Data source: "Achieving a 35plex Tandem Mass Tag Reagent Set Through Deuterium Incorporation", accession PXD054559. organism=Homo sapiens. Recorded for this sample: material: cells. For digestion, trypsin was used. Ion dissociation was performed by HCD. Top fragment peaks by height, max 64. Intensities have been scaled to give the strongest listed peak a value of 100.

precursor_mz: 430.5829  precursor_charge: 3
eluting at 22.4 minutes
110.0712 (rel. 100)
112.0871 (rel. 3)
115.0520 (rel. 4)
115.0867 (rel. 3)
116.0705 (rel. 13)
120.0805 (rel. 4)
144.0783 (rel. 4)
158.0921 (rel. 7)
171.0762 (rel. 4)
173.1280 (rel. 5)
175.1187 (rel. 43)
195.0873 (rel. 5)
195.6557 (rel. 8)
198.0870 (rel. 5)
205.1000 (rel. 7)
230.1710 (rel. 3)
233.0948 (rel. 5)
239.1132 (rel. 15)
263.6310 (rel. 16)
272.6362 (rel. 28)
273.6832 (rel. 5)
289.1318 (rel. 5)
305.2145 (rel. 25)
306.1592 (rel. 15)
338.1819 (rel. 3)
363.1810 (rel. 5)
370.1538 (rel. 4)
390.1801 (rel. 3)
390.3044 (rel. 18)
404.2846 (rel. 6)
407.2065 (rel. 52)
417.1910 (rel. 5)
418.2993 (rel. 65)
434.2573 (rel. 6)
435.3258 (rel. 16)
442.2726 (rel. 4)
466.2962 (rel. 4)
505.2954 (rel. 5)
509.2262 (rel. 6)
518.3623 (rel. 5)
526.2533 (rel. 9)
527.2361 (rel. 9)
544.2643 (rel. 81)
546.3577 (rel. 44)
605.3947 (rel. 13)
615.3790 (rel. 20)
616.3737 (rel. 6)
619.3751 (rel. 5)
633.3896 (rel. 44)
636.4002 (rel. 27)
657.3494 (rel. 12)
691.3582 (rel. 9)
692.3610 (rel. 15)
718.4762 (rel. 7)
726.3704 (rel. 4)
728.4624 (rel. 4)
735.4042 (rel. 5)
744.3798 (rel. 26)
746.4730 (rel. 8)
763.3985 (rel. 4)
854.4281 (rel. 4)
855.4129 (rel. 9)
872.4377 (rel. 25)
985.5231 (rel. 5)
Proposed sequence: [TMTpro]-LQSIHTMR
Match probability: 99%
Alternative assignments: none
Mods: a TMTpro tag on the N-terminus
Elemental formula: C49[13C]7H97N15[15N]2O15S
Error: +1.7 ppm
Share of listed intensity explained: 79%
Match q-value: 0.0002
Measured neutral mass: 1288.727 Da
Order taken from the database: none
Peaks accounted for:
110.0712 (rel. 100) = imm. H
112.0871 (rel. 3) = imm. R-NH3
115.0520 (rel. 4) = n/a
115.0867 (rel. 3) = n/a
116.0705 (rel. 13) = n/a
120.0805 (rel. 4) = n/a
144.0783 (rel. 4) = n/a
158.0921 (rel. 7) = y1-NH3
171.0762 (rel. 4) = n/a
173.1280 (rel. 5) = n/a
175.1187 (rel. 43) = y1
195.0873 (rel. 5) = n/a
195.6557 (rel. 8) = n/a
198.0870 (rel. 5) = n/a
205.1000 (rel. 7) = TM-CO internal
230.1710 (rel. 3) = n/a
233.0948 (rel. 5) = TM internal
239.1132 (rel. 15) = HT internal
263.6310 (rel. 16) = y4-H2O++
272.6362 (rel. 28) = y4++
273.6832 (rel. 5) = n/a
289.1318 (rel. 5) = y2-NH3
305.2145 (rel. 25) = whole tag
306.1592 (rel. 15) = y2
338.1819 (rel. 3) = SIH internal
363.1810 (rel. 5) = n/a
370.1538 (rel. 4) = HTM internal
390.1801 (rel. 3) = y3-NH3
390.3044 (rel. 18) = a1
404.2846 (rel. 6) = n/a
407.2065 (rel. 52) = y3
417.1910 (rel. 5) = n/a
418.2993 (rel. 65) = b1
434.2573 (rel. 6) = n/a
435.3258 (rel. 16) = n/a
442.2726 (rel. 4) = b5++
466.2962 (rel. 4) = n/a
505.2954 (rel. 5) = n/a
509.2262 (rel. 6) = n/a
518.3623 (rel. 5) = a2
526.2533 (rel. 9) = y4-H2O
527.2361 (rel. 9) = y4-NH3
544.2643 (rel. 81) = y4
546.3577 (rel. 44) = b2
605.3947 (rel. 13) = a3
615.3790 (rel. 20) = b3-H2O
616.3737 (rel. 6) = n/a
619.3751 (rel. 5) = n/a
633.3896 (rel. 44) = b3
636.4002 (rel. 27) = n/a
657.3494 (rel. 12) = y5
691.3582 (rel. 9) = n/a
692.3610 (rel. 15) = n/a
718.4762 (rel. 7) = a4
726.3704 (rel. 4) = y6-H2O
728.4624 (rel. 4) = b4-H2O
735.4042 (rel. 5) = n/a
744.3798 (rel. 26) = y6
746.4730 (rel. 8) = b4
763.3985 (rel. 4) = n/a
854.4281 (rel. 4) = y7-H2O
855.4129 (rel. 9) = y7-NH3
872.4377 (rel. 25) = y7
985.5231 (rel. 5) = n/a